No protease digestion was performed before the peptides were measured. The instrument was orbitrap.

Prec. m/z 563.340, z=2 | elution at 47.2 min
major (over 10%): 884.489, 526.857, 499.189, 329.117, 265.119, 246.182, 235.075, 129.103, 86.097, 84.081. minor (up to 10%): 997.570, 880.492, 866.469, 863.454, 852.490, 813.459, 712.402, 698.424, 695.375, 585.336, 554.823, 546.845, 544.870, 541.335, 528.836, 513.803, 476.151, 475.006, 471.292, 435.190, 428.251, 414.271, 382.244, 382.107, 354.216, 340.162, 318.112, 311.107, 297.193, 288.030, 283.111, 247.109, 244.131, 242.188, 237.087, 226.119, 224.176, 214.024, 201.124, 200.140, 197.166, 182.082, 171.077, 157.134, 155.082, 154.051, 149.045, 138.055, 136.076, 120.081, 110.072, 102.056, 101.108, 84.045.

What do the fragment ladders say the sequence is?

Precursor at m/z 563.340 and 2+, hence neutral mass 1124.665 Da.

The y ions, taken from the C-terminus, build up from water plus a proton (19.018):
y2 246.182: +227.164 = a gap that may be K + V (this step gives no order)
y4 414.271: +168.089 = a gap that may be A + P (this step gives no order)
y5 471.292: +57.021 = G
y6 585.336: +114.044 = N
y7 698.424: +113.088 = L/I
y8 813.459: +115.035 = D
y9 884.489: +71.030 = A
y10 997.570: +113.081 = L/I
Going from the last y ion to the whole peptide (MH+): 128.10 = K

b series (read from the N-terminus; start 1.007, a proton):
b2 242.188: +241.181 = a gap that may be K + L/I (this step gives no order)
b? 428.251: +186.063 = a gap that may be W, or A + D, or E + G (this step gives no order)
b? 541.335: +113.084 = L/I
b? 712.402: +171.067 = a gap that may be G + N (this step gives no order)
b? 880.492: +168.090 = a gap that may be A + P (this step gives no order)
From the final b ion to the whole peptide (MH+ minus water): 227.17 = a gap that may be K + V (this step gives no order)

Result: KLADLNG[168.090][227.164], incomplete where a mass is shown. Leu and Ile weigh the same, so both are written L.

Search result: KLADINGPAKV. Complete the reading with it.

The gap of 168.090 is PA, calculated 168.090.
The gap of 227.164 is KV, calculated 227.163.
The whole peptide comes to 1124.655 Da, against 1124.665 measured.

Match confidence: very high
Fragment assignments:
84.08: imm K-NH3
884.49: y9
86.10: imm L/I
246.18: y2
997.57: y10
880.49: b9
698.42: y7
471.29: y5
712.40: b7
813.46: y8
297.19: int PAK
585.34: y6
428.25: b4
101.11: a1
852.49: a9
554.82: parent-NH3^2+
414.27: y4
242.19: b2
226.12: int GPA
866.47: y9-H2O
340.16: int NGPA
695.38: b7-NH3
863.45: b9-NH3
354.22: int GPAK
224.18: b2-H2O
541.34: b5